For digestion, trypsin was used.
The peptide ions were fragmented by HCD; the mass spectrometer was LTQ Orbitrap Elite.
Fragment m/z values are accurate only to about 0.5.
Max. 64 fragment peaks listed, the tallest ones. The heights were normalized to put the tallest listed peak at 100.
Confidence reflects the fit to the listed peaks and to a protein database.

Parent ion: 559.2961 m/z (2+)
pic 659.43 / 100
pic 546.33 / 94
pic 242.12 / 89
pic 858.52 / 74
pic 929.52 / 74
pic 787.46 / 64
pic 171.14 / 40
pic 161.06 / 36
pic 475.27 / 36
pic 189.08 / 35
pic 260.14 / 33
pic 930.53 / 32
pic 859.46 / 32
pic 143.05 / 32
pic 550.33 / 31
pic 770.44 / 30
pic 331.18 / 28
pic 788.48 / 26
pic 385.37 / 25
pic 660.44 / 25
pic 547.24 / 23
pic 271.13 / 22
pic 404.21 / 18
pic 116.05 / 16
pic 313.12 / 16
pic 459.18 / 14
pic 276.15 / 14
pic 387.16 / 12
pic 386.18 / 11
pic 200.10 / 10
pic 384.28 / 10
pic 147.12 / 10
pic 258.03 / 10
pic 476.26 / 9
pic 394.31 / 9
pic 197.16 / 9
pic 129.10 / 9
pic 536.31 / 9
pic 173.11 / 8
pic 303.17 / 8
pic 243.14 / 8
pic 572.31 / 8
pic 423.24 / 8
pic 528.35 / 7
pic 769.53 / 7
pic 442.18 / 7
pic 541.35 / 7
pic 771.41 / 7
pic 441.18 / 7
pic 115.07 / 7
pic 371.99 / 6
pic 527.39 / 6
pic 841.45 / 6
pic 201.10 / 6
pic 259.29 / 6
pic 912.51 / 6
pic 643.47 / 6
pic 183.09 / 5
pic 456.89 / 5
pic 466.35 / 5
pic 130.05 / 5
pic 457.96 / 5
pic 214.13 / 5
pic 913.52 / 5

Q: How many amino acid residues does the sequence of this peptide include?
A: The peptide is 11 residues long.

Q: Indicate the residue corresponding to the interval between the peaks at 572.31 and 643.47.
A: Difference 71.16, in line with alanine (A) (residue mass 71.04).

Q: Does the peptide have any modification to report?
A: No, there is none to report.

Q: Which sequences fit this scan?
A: STAAQIAAQEK (prob. 0.99)

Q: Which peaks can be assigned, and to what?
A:
y6+ 659.43
y5+ 546.33
b3-H2O+ 242.12
y8+ 858.52
y9+ 929.52
y7+ 787.46
b2-H2O+ 171.14
a2+ 161.06
y4+ 475.27
b2+ 189.08
b3+ 260.14
y9+ iso1 930.53
y8+ iso1 859.46
prec-H2O++ 550.33
y7-NH3+ 770.44
b4+ 331.18
y7+ iso1 788.48
y7-H2O++ 385.37
y6+ iso1 660.44
y5+ iso1 547.24
y3+ 404.21
b4-H2O+ 313.12
b5+ 459.18
y2+ 276.15
y3-NH3+ 387.16
y1+ 147.12
y4+ iso1 476.26
y7++ 394.31
y1-H2O+ 129.10
a4+ 303.17
b6+ 572.31
y5-H2O+ 528.35
y7-H2O+ 769.53
b5-NH3+ 442.18
y7-NH3+ iso1 771.41
b5-H2O+ 441.18
y8-NH3+ 841.45
y2-NH3+ 259.29
y9-NH3+ 912.51
b7+ 643.47

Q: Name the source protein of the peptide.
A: Basic membrane lipoprotein (Ccel_1406, B8I1G2, Ruminiclostridium cellulolyticum), residues 247 to 257.

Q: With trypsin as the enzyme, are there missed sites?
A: No missed sites.